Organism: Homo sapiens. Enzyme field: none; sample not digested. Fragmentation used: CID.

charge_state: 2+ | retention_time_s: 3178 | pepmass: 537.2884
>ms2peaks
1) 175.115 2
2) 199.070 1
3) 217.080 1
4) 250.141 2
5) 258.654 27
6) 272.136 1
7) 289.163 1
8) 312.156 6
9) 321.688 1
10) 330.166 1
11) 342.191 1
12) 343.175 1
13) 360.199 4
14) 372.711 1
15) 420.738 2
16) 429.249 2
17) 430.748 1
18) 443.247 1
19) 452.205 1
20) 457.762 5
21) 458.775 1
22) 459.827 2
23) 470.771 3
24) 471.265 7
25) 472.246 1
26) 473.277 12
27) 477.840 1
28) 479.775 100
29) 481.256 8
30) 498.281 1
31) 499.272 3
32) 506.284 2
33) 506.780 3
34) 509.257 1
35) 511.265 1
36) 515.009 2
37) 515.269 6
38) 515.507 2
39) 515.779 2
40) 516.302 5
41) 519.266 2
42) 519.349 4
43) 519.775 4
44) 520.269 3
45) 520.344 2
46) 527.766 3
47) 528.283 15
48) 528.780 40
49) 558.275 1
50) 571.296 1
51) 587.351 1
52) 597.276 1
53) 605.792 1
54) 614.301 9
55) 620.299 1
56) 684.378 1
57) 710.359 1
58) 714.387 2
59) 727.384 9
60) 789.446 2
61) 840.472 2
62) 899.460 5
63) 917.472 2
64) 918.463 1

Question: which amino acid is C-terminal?
R, that is, arginine.

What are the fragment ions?
199.070 (b2-H2O+) | 217.080 (b2+) | 250.141 (y4-NH3++) | 258.654 (y4++) | 312.156 (b3-H2O+) | 330.166 (b3+) | 342.191 (y3-H2O+) | 343.175 (y3-NH3+) | 360.199 (y3+) | 372.711 (y6++) | 420.738 (y7-NH3++) | 429.249 (y7++) | 499.272 (y4-NH3+) | 516.302 (y4+) | 528.283 (parent-H2O++) | 528.780 (parent-NH3++) | 558.275 (b5+) | 714.387 (b6+) | 727.384 (y6-NH3+) | 840.472 (y7-NH3+) | 899.460 (b8+)

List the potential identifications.
SELVERGQR, 0.99

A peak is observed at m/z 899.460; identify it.
The peak at m/z 899.460 comes from b8+, that is, the first 8 residues (SELVERGQ), charge 1+.

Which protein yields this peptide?
Long-chain-fatty-acid--CoA ligase 1 (ACSL1, P33121), residues 232 to 240.